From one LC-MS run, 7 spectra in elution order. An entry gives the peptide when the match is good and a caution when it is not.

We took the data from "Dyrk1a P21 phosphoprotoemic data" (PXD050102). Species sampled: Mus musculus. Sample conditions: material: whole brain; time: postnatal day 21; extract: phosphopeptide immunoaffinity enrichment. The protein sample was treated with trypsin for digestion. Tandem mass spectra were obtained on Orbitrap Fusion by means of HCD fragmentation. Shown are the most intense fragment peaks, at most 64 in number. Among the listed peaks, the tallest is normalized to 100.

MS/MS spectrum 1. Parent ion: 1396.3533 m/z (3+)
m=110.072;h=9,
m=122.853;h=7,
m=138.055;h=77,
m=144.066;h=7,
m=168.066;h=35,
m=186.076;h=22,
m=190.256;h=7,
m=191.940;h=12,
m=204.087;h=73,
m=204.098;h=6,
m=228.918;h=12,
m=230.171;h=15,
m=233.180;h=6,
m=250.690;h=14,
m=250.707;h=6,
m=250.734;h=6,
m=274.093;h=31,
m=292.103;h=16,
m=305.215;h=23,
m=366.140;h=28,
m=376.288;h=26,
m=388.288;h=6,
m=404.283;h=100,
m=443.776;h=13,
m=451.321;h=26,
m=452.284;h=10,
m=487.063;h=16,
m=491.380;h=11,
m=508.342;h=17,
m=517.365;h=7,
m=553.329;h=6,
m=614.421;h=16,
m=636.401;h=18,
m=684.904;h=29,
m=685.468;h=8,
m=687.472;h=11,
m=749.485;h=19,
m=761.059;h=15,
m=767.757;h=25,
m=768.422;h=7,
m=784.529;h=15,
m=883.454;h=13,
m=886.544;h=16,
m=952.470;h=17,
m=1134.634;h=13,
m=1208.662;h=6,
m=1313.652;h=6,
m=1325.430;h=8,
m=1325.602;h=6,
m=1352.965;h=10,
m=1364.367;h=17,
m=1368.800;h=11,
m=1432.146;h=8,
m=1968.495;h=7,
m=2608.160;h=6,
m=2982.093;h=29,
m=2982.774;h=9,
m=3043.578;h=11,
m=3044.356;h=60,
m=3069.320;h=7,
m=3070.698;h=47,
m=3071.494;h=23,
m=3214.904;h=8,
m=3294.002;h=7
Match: [+304.2071]-VPIAVGES[+79.9663]DFENLNTEDVSSESDPEGSK[+304.2071]DK[+304.2071]
Confidence in the match: toss-up, 45%
Explained peaks: whole tag 305.215, a1 376.288, b1 404.283, y1 451.321, b3 614.421, y7(2+) 684.904, b5 784.529, y7 1368.800

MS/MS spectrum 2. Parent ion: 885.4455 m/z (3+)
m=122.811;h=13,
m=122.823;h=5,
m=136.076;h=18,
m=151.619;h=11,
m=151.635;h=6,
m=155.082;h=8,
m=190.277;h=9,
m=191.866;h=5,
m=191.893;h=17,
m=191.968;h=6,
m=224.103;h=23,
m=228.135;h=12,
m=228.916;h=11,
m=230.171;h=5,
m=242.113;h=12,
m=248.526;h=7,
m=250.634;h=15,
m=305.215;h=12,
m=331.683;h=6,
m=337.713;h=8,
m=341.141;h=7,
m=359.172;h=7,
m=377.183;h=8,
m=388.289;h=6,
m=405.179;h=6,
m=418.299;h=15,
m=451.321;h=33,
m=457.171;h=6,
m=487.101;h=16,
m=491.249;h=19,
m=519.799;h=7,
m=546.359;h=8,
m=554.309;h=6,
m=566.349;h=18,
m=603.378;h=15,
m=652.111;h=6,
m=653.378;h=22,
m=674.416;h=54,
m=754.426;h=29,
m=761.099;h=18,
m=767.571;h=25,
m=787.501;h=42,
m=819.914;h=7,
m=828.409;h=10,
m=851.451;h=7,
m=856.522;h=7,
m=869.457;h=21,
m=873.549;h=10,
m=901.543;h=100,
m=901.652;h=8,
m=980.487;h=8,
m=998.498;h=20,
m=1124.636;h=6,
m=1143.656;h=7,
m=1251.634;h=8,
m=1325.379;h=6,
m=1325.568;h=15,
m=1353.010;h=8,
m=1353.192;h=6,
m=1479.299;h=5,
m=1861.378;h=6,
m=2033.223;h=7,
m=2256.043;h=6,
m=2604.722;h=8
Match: [+304.2071]-LGAGALNPGSYAS[+79.9663]LEDTSDK[+304.2071]
Confidence in the match: toss-up, 60%
Next best: [+304.2071]-LGAGALNPGS[+79.9663]YASLEDTSDK[+304.2071] (toss-up, 40%)
Same sequence; the site is what is uncertain.
Explained peaks, taking the likeliest candidate: immonium Y 136.076, int. PG 155.082, int. PGS-H2O 224.103, int. LN 228.135, int. PGS 242.113, whole tag 305.215, int. PGSY 405.179, b1 418.299, y1 451.321, b3 546.359, y2 566.349, b4 603.378, y3 653.378, b5 674.416, y4 754.426, b6 787.501, y13-H3PO4(2+) 828.409, y5-H2O 851.451, y5 869.457, a7 873.549, b7 901.543, y6-H2O 980.487, y6 998.498, b10-H2O 1124.636, y9-H3PO4 1251.634

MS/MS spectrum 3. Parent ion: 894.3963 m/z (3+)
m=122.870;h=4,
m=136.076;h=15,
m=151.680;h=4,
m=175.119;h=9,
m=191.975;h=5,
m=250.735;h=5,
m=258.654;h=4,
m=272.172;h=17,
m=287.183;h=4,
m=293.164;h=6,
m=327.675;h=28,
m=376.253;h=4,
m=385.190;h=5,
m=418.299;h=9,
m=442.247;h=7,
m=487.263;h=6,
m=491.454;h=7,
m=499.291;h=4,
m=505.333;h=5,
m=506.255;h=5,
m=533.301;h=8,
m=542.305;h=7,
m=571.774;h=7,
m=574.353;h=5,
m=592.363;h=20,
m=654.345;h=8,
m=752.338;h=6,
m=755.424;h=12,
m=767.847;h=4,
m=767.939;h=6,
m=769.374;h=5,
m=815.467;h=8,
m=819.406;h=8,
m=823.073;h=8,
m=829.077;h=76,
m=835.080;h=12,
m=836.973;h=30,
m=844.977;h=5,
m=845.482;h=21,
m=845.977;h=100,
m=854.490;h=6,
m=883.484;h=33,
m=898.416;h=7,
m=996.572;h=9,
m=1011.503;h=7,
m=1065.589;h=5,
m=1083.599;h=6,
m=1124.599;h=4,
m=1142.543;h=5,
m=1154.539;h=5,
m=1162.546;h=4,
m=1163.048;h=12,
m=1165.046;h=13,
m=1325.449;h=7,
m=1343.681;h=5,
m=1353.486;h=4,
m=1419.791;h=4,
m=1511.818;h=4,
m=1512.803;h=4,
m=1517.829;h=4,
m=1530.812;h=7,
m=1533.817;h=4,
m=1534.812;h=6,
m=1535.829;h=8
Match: [+304.2071]-LSSYQISMEMLEDS[+79.9663]S[+79.9663]GRQR
Confidence in the match: near certain, 98%
Explained peaks: immonium Y 136.076, y1 175.119, y4(2+) 258.654, y5-H3PO4(2+) 293.164, b1 418.299, y3-NH3 442.247, b2 505.333, b3-H2O 574.353, b3 592.363, b4 755.424, b5 883.484, b6 996.572, b7-H2O 1065.589, b7 1083.599, b9 1343.681

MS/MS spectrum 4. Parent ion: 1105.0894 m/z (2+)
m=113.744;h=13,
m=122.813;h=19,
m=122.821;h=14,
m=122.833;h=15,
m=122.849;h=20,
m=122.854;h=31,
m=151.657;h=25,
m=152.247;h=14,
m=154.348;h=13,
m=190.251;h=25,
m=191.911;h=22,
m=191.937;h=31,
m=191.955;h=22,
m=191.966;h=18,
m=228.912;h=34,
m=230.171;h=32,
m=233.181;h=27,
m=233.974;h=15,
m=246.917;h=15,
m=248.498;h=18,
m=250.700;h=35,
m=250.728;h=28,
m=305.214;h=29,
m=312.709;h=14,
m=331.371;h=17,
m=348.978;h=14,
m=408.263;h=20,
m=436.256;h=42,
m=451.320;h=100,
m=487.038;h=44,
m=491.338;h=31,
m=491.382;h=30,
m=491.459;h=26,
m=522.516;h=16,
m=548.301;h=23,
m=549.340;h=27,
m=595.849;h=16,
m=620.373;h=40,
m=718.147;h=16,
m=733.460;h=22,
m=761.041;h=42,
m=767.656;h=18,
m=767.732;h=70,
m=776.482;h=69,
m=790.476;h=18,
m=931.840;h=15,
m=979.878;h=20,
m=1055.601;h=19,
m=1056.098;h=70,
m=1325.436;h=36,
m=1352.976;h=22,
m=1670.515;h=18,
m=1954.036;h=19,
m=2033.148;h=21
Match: [+304.2071]-MIALGSSLEET[+79.9663]EIK[+304.2071]
Confidence in the match: very likely, 85%
Next best: [+304.2071]-MIALGS[+79.9663]SLEETEIK[+304.2071] (long shot, 10%); [+304.2071]-MIALGSS[+79.9663]LEETEIK[+304.2071] (long shot, 5%)
Same sequence; the site is what is uncertain.
Explained peaks, taking the likeliest candidate: whole tag 305.214, a1 408.263, b1 436.256, y1 451.320, b2 549.340, b3 620.373, b4 733.460, y4-H3PO4 776.482, b5 790.476, precursor-H3PO4(2+) 1056.098

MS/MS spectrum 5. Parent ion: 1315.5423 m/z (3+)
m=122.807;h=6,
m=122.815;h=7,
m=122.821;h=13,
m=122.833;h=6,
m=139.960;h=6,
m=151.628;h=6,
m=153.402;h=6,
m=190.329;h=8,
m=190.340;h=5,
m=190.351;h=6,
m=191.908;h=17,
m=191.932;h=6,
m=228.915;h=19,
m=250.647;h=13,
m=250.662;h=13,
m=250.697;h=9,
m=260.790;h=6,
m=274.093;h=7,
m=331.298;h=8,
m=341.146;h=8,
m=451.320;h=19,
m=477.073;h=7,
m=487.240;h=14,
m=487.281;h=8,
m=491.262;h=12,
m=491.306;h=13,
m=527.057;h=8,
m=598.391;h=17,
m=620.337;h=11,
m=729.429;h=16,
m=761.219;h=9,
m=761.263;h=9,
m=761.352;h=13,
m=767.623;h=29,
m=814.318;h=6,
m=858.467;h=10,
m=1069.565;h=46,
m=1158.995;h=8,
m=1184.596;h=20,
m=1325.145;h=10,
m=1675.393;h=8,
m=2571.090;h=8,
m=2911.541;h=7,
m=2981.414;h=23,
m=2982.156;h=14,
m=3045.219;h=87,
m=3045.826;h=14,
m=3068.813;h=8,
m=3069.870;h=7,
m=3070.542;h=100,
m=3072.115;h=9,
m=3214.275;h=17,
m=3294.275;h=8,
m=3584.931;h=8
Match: [+304.2071]-WEGGDS[+79.9663]NSDDYDLESDM[+15.9949]SNGWDPNEMFK[+304.2071]
Confidence in the match: toss-up, 55%
Next best: [+304.2071]-WEGGDSNS[+79.9663]DDYDLESDM[+15.9949]SNGWDPNEMFK[+304.2071] (long shot, 25%)
Same sequence; the site is what is uncertain.
Explained peaks, taking the likeliest candidate: y1 451.320, y2 598.391, b2 620.337, y3 729.429, y4 858.467, y6 1069.565, y7 1184.596

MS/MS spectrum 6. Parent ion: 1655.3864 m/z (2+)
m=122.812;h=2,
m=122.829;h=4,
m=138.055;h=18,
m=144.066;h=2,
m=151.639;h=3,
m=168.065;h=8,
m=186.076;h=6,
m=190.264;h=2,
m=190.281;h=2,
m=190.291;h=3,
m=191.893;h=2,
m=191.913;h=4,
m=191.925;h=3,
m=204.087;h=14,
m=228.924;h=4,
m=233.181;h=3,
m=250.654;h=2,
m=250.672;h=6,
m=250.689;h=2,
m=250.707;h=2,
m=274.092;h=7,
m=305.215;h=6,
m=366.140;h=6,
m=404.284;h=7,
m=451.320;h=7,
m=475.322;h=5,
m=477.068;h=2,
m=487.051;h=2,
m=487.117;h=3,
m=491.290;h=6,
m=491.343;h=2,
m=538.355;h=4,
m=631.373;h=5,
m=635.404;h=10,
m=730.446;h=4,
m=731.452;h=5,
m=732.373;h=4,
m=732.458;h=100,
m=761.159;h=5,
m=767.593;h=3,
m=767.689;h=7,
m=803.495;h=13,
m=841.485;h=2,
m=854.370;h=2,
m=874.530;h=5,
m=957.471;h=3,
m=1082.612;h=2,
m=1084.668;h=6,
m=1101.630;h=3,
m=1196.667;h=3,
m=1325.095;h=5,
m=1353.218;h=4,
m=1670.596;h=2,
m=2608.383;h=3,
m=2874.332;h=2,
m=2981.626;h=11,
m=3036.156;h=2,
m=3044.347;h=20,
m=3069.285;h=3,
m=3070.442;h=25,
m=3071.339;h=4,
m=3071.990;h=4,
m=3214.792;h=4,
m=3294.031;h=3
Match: [+304.2071]-VASS[+79.9663]VEQLNIIEDEVSQPLAAPPSK[+304.2071]
Confidence in the match: toss-up, 45%
Next best: [+304.2071]-VASSVEQLNIIEDEVS[+79.9663]QPLAAPPSK[+304.2071] (long shot, 25%); [+304.2071]-VAS[+79.9663]SVEQLNIIEDEVSQPLAAPPSK[+304.2071] (long shot, 25%)
Same sequence; the site is what is uncertain.
Explained peaks, taking the likeliest candidate: whole tag 305.215, b1 404.284, y1 451.320, b2 475.322, y2 538.355, b4-H3PO4 631.373, y3 635.404, b5-H3PO4 730.446, y4 732.458, y5 803.495, y6 874.530, b6 957.471, y8 1084.668

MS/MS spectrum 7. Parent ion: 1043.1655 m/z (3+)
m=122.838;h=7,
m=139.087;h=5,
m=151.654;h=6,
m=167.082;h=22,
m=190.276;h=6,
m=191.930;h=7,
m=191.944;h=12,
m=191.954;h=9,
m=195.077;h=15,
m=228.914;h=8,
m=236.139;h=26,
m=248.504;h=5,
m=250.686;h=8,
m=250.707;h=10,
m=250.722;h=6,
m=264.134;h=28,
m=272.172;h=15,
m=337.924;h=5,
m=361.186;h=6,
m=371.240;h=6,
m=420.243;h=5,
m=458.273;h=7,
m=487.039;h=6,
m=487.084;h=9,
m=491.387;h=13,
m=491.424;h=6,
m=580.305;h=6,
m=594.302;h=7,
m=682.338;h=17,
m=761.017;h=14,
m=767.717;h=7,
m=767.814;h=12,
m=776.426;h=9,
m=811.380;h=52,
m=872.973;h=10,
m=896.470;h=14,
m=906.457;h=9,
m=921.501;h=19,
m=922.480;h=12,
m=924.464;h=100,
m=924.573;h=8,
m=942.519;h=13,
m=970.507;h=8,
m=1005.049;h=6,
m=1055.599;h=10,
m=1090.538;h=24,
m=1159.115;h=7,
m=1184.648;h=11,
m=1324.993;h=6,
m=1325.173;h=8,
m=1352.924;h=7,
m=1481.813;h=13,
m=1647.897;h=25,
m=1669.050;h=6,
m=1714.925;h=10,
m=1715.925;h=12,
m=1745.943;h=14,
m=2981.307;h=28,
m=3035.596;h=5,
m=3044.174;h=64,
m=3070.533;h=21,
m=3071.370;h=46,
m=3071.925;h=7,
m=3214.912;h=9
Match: [+304.2071]-DFDELPS[+79.9663]PPPS[+79.9663]PTVEISFLHSVPR
Confidence in the match: near certain, 99%
Explained peaks: y2 272.172, y3 371.240, b1 420.243, y4 458.273, b3 682.338, b4 811.380, y16-H3PO4(2+) 872.973, a5 896.470, b5-H2O 906.457, y17-H3PO4(2+) 921.501, b5 924.464, y8 942.519, y9 1055.599, b7-H3PO4 1090.538, y10 1184.648, y13 1481.813, y15-H3PO4 1647.897